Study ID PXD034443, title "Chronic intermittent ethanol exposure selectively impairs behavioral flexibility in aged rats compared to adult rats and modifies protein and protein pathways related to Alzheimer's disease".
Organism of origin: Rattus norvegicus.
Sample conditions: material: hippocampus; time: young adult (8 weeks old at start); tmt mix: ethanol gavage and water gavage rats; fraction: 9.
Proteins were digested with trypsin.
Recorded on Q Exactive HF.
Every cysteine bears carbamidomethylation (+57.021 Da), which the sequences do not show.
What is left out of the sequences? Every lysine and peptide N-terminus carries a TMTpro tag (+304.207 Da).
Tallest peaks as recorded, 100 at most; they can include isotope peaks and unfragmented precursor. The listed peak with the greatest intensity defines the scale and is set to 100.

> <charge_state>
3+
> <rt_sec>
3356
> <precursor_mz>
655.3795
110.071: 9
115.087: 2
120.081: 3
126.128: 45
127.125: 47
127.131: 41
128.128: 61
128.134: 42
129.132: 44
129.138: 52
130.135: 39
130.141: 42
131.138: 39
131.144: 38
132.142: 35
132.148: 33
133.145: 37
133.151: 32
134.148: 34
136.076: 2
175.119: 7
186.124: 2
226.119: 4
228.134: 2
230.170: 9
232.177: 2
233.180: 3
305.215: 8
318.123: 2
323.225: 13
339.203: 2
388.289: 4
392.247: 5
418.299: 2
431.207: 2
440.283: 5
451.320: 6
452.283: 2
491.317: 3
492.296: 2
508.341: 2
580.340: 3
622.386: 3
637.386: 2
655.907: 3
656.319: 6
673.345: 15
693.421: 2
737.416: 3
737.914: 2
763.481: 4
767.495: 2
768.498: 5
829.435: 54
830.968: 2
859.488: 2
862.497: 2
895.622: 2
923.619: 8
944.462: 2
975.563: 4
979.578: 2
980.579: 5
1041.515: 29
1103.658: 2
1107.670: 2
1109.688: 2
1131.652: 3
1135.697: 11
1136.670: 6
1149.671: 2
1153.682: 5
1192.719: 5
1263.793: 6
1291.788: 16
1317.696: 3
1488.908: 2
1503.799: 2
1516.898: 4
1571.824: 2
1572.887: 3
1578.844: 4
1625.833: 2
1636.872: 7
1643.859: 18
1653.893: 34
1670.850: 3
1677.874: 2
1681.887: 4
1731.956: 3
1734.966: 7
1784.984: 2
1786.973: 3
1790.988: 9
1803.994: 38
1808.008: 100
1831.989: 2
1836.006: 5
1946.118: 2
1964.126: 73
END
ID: SVKPDGVPQLCR - 99%
Mods: only the fixed ones; Elemental formula: C73[13C]14H148N20[15N]4O24S; Monoisotopic mass: 1963.1170 Da; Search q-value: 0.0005; Source protein: Disco-interacting protein 2 homolog C (Dip2c, D3ZZB0); Residues: 771-782; Neutral mass: 1963.117 Da
Annotated peaks:
1964.126: p
128.128: reporter ion
829.435: y7
129.138: reporter ion
127.125: reporter ion
126.128: reporter ion
129.132: reporter ion
130.141: reporter ion
128.134: reporter ion
127.131: reporter ion
131.138: reporter ion
130.135: reporter ion
131.144: reporter ion
133.145: reporter ion
132.142: reporter ion
134.148: reporter ion
132.148: reporter ion
133.151: reporter ion
1041.515: y9
1291.788: b7
673.345: y5
1135.697: b5
923.619: b3
305.215: tag ion
175.119: y1
1263.793: a7
392.247: b1
1192.719: b6
1516.898: b9
737.416: y10 2+
1572.887: y11
491.317: b2
737.914: y10 2+ isotope
339.203: int. PQL
944.462: y8
1488.908: a9
318.123: y2-NH3
431.207: y3-NH3
895.622: a3
637.386: b7-H2O 2+